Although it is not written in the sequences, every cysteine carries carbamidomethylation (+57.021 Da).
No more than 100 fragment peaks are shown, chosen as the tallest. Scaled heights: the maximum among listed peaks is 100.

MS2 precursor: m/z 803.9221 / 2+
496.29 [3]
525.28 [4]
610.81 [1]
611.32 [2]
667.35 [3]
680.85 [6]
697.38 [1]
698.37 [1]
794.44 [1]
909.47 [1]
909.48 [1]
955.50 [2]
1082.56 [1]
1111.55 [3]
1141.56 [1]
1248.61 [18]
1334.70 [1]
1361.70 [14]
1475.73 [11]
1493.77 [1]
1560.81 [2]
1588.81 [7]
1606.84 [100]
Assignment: VRPGDLGVDAMHINL [confident]
Modifications: none
Elemental formula: C69H115N21O21S
Mass error: -0.0 ppm
Species: Caulobacter vibrioides
Cleavage: one end was not made by the enzyme
Residues whose order the peaks leave open: V1-D5, L6-D9, A10-M11
Interpreted peaks: 496.29 y4 | 525.28 b5 | 698.37 y6 | 909.48 b9 | 1082.56 y10 | 1111.55 b11 | 1248.61 b12 | 1361.70 b13 | 1475.73 b14 | 1606.84 precursor

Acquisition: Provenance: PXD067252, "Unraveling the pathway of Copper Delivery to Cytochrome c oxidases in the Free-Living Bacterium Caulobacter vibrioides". The sample is from Caulobacter vibrioides NA1000. Sample conditions: strain: NA1000; material: whole cells. Proteins were subjected to digestion with trypsin. Run on timsTOF Pro.